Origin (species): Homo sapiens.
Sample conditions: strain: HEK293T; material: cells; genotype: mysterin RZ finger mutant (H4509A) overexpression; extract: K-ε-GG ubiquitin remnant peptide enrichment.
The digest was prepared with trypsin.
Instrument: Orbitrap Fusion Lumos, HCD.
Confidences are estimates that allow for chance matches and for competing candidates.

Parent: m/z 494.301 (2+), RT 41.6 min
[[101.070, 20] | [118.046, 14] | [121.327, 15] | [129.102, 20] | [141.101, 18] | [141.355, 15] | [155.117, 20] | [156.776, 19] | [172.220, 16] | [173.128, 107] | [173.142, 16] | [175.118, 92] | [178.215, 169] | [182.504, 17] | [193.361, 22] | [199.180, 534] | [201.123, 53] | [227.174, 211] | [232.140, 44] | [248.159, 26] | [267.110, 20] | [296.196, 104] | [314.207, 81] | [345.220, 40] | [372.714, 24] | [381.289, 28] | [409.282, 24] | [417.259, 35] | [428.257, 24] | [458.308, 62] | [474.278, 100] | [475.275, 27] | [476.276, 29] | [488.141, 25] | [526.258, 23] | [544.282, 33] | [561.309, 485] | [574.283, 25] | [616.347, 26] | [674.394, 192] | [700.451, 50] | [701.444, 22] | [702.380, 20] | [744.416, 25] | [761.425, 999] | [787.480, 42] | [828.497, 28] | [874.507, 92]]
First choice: LLSISGK[+114.0429]R (0.99)
Mods: a diglycine remnant of ubiquitin on K7 | Chemical formula: C42H78N14O13 | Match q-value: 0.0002 | Order not fixed by the main ion series: none
Fragment ions: y1 (175.118), y2 (417.259), y3 (474.278), y4 (561.309), y5 (674.394), y6 (761.425), y7 (874.507), b2 (227.174), b3 (314.207), y4-NH3 (544.282), b3-H2O (296.196), b4-H2O (409.282), a2 (199.180), int(LS-CO) (173.128), int(LS) (201.123)